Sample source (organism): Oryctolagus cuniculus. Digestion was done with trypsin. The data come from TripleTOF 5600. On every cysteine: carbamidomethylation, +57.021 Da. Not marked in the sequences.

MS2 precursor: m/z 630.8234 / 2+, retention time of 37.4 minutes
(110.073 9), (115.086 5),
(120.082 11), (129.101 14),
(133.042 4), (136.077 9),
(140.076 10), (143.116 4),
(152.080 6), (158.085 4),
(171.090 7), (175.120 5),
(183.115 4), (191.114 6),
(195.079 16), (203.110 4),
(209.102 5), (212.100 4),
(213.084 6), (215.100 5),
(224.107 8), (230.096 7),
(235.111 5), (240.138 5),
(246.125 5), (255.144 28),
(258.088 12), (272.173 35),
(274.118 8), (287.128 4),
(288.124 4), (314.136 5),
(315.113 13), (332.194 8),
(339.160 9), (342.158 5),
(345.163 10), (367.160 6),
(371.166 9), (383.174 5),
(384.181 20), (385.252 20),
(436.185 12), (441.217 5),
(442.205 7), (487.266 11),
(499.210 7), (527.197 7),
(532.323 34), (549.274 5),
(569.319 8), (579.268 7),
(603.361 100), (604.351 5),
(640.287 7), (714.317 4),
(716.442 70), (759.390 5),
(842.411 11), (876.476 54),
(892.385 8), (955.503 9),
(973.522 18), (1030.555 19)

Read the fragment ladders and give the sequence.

The precursor m/z of 630.8234 at charge 2+ translates to a neutral mass of 1259.632 Da.

Stepping through the y ions from the C-terminus, beginning from water plus a proton (19.018):
y1 175.120: +156.102 = R
y2 272.173: +97.053 = P
y3 385.252: +113.079 = L/I
y4 532.323: +147.071 = F
y5 603.361: +71.038 = A
y6 716.442: +113.081 = L/I
y7 876.476: +160.034 = C(+57.02)
y8 973.522: +97.046 = P
y9 1030.555: +57.033 = G
MH+ - last y ion: 230.08 = a gap that may be E + T (this step gives no order)

What the steps support is (230.08 Da)GPCLAFLPR; they leave the rest open. Read L as L or I.

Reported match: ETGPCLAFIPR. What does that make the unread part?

ET weighs 230.090, for the gap of 230.08.
Its calculated mass is 1259.633 Da, and the precursor gives 1259.632.

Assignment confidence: 0.99
Explained peaks: 175.120 y1, 272.173 y2, 385.252 y3, 532.323 y4, 603.361 y5, 716.442 y6, 876.476 y7, 973.522 y8, 487.266 y8++, 1030.555 y9, 288.124 b3, 255.144 y2-NH3, 213.084 b2-H2O, 367.160 b4-H2O, 527.197 b5-H2O, 640.287 b6-H2O, 230.096 PC-CO internal, 258.088 PC internal, 315.113 GPC internal, 332.194 LAF internal, 120.082 imm. F, 133.042 imm. C(cam)